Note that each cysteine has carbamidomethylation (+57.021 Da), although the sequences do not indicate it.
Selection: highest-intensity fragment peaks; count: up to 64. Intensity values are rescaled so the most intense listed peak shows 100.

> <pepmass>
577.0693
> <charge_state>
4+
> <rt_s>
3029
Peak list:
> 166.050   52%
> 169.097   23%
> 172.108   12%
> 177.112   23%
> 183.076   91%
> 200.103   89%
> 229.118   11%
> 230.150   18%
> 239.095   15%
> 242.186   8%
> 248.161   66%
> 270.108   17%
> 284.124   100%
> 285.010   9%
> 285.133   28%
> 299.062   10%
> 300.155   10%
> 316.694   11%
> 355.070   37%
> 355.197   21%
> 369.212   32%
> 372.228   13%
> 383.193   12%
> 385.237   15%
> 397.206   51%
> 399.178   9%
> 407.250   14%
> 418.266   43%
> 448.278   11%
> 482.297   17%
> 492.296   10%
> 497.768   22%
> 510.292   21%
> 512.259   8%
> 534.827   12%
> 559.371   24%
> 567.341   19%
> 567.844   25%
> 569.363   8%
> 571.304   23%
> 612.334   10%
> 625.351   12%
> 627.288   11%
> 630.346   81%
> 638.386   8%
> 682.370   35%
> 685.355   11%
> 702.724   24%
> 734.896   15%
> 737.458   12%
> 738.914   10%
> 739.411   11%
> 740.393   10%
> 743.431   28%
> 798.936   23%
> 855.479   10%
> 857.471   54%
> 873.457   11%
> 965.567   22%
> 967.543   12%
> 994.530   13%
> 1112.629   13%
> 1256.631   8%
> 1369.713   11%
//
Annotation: 169.10 = internal PA; 172.11 = a2; 183.08 = b2-NH3; 200.10 = b2; 229.12 = internal DL; 230.15 = y2-H2O; 242.19 = internal LK; 248.16 = y2; 270.11 = internal PDG; 284.12 = internal PAD; 285.13 = internal FH; 300.16 = internal ADL; 383.19 = internal LPDG; 397.21 = internal PADL; 399.18 = internal FHN; 418.27 = y4; 497.77 = y9 2+; 510.29 = internal PADLL; 512.26 = internal FHNL; 571.30 = y10 2+; 612.33 = y6-H2O; 630.35 = y6; 638.39 = internal PADLLK; 685.36 = y12 2+; 702.72 = y19 3+; 734.90 = y13 2+; 743.43 = y7; 798.94 = y14 2+; 855.48 = y15 2+; 857.47 = y8; 994.53 = y9; 1256.63 = y11; 1369.71 = y12
Rank 1: AQPADLLKVLDFHNLPDGITK 0.99
Mods: none
Molecular formula: C105H169N27O31
Calculated monoisotopic mass: 2304.2478 Da
Error: +0.1 ppm
Source protein: Collagen alpha-1(V) chain (COL5A1, P20908)
Measured neutral mass: 2304.248 Da
Order not shown by the fragments: A1-Q2, P3-L6, P16-D17, G18-I19, T20-K21

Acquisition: Biological source: Homo sapiens. The sample: strain: primary adipose-derived stem cells; medium: StemPro E8 serum- and albumin-free medium; time: 24 h preconditioning; method: nanoUPLC C18 reversed phase, Q Exactive Plus, positive mode, label-free. Precursor fragmentation: HCD.